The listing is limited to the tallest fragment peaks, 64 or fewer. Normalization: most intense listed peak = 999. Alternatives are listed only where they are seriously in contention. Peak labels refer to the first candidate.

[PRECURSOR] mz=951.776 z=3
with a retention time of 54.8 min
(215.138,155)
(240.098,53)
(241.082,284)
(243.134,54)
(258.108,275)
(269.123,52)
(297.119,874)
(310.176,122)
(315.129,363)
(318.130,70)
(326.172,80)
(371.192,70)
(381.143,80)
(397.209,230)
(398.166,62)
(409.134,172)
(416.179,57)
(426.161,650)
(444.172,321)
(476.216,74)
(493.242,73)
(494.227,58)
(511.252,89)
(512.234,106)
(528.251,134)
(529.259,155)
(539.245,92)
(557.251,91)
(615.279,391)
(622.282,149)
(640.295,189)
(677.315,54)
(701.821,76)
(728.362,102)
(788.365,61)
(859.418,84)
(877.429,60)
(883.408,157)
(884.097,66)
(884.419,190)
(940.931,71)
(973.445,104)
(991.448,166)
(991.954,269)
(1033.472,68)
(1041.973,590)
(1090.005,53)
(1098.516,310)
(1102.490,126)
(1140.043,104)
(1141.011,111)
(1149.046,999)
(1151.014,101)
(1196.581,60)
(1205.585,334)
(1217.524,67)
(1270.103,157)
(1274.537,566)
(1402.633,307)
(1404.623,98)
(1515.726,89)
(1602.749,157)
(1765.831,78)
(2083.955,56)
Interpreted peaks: 310.18: y2, 397.21: y3, 859.42: y7, 1102.49: y9, 1217.52: y10, 1274.54: y11, 1402.63: y12, 701.82: y12(2+), 1515.73: y13, 1098.52: y19(2+), 1149.05: y20(2+), 1205.59: y21(2+), 1270.10: y22(2+), 315.13: b3, 444.17: b4, 557.25: b5, 1090.01: y19-NH3(2+), 1140.04: y20-H2O(2+), 1196.58: y21-H2O(2+), 297.12: b3-H2O, 426.16: b4-H2O, 539.25: b5-H2O, 640.30: b6-H2O, 416.18: a4, 529.26: a5, 215.14: IT internal, 240.10: QE-H2O internal, 243.13: EI internal, 258.11: QE internal, 371.19: QEI internal
Leading candidate: EGQEITVSTDYDLKGDDQTITM[+15.9949]SYK - 98%
Molecular formula: C120H189N29O49S
Calculated monoisotopic mass: 2852.2910 Da
Cleavages seen: 12 of 24
Stretches of unproven order: E1-Q3, V7-D12, D17-Q18, T19-M22, Y24-K25

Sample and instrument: Proteins were digested with trypsin. Acquisition instrument: Q Exactive HF.